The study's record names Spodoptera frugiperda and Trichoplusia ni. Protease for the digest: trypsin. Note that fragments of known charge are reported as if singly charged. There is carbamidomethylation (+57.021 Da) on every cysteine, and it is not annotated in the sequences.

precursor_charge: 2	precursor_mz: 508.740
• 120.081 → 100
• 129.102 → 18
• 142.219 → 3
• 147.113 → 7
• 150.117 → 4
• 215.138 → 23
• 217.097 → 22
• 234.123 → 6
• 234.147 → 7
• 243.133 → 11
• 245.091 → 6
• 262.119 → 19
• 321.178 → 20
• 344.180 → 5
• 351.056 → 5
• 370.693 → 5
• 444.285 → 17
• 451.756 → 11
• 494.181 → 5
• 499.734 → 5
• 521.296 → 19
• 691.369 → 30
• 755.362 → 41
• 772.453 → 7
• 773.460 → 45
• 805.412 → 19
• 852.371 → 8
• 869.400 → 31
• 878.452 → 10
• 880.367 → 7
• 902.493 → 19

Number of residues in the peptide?
9 amino acid residues.

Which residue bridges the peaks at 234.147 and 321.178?
Measured gap 87.031 versus residue mass 87.032: a match to serine (S).

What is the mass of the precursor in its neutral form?
1015.465 Da, i.e. (m/z − 1.00728) × 2.

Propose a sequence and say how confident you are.
* FNSM(+15.99)SLSSK - 99%

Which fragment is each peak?
147.113 y_1, 234.147 y_2, 321.178 y_3, 521.296 y_5, 755.362 y_7, 869.400 y_8, 262.119 b_2, 129.102 y_1-H2O, 691.369 y_7-CH4SO, 805.412 y_8-CH4SO, 245.091 b_2-NH3, 852.371 b_8-H2O, 234.123 a_2, 499.734 precursor-H2O^2+, 120.081 immonium F

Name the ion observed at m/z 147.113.
The peak at m/z 147.113 is y_1: the last residue (K), charge 1+.